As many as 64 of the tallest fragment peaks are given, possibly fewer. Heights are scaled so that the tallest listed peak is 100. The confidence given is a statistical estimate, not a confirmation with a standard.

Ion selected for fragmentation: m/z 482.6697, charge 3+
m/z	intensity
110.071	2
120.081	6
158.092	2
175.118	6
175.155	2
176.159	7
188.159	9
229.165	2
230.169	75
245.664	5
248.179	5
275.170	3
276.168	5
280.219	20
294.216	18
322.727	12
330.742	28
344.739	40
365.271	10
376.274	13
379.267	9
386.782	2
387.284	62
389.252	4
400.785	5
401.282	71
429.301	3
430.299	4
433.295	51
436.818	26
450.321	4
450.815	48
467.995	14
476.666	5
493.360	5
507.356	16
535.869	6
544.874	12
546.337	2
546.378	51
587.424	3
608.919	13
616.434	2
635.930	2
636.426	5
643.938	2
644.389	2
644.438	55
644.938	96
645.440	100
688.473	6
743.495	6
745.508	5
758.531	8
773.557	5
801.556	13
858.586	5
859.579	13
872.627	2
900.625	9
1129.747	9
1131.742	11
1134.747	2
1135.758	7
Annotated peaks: 376.274 -> y1 +K[TMT6plex]; 546.378 -> y3 +GL; 645.440 -> y4 +V; 758.531 -> y5 +L; 859.579 -> y6 +T; 587.424 -> b1 +[TMT6plex]-K[TMT6plex]; 294.216 -> b1(2+); 688.473 -> b2 +T; 344.739 -> b2(2+); 801.556 -> b3 +L; 401.282 -> b3(2+); 900.625 -> b4 +V; 450.815 -> b4(2+); 535.869 -> b6(2+) +GL; 773.557 -> a3; 872.627 -> a4; 476.666 -> parent-H2O(3+); 230.169 -> whole tag
Leading candidate: [TMT6plex]-K[TMT6plex]TLVGLK[TMT6plex] (0.65); or [TMT6plex]-K[TMT6plex]TLVLGK[TMT6plex] (0.35)
Measured neutral mass: 1444.987 Da

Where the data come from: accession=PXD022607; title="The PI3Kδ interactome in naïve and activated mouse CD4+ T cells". The sample analysed here came from Mus musculus. Streptavidin pull-down of p110δ-AviTag or control from lysates; in-gel trypsin digestion; TMT10plex labelling; high-pH reversed-phase fractionation; nLC-MS/MS on Q Exactive Plus with HCD. Sample details: material: CD4+ T cell blasts; extract: streptavidin affinity purification; mixed: p110δ-AviTag vs control pull-down, unstimulated vs TCR-stimulated. Digestion was done with trypsin. The fragmentation method was HCD, and the measurements were made on Q Exactive Plus.